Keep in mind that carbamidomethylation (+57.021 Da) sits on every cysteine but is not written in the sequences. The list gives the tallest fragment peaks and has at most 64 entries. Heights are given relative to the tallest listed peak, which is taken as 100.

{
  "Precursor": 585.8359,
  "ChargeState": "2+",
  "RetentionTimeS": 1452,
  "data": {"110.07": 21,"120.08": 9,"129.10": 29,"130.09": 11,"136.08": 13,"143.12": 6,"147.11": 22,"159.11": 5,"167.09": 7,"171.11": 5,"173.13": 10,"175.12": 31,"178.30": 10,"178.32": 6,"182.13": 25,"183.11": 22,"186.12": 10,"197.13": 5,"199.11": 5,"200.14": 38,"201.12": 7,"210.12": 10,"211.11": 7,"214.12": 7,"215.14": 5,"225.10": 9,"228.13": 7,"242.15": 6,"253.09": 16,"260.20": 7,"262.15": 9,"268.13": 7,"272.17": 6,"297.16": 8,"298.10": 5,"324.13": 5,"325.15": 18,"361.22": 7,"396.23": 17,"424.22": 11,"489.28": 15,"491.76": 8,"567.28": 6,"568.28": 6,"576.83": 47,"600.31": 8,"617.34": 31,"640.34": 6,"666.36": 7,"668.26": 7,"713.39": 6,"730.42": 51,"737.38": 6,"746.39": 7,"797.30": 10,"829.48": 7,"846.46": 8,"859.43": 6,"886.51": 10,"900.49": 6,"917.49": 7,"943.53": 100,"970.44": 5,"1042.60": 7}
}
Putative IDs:
#1 QVGGVLQQVSR | 0.99
Mods: none
Chemical formula: C49H87N17O16
Calculated mass: 1169.6517 Da
Error: +4.8 ppm
Precursor neutral mass: 1169.657 Da
Residues the ladder does not order: none
Peak assignments: 175.12 -> y1 | 262.15 -> y2 | 361.22 -> y3 | 489.28 -> y4 | 617.34 -> y5 | 730.42 -> y6 | 829.48 -> y7 | 886.51 -> y8 | 943.53 -> y9 | 1042.60 -> y10 | 228.13 -> b2 | 600.31 -> y5-17 | 713.39 -> y6-17 | 210.12 -> b2-18 | 211.11 -> b2-17 | 268.13 -> b3-17 | 325.15 -> b4-17 | 424.22 -> b5-17 | 200.14 -> a2 | 576.83 -> parent-18(2+) | 214.12 -> internal VGG | 242.15 -> internal LQ

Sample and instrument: Peptides were generated by digestion with trypsin. Instrument = Orbitrap Fusion Lumos; fragmentation = HCD.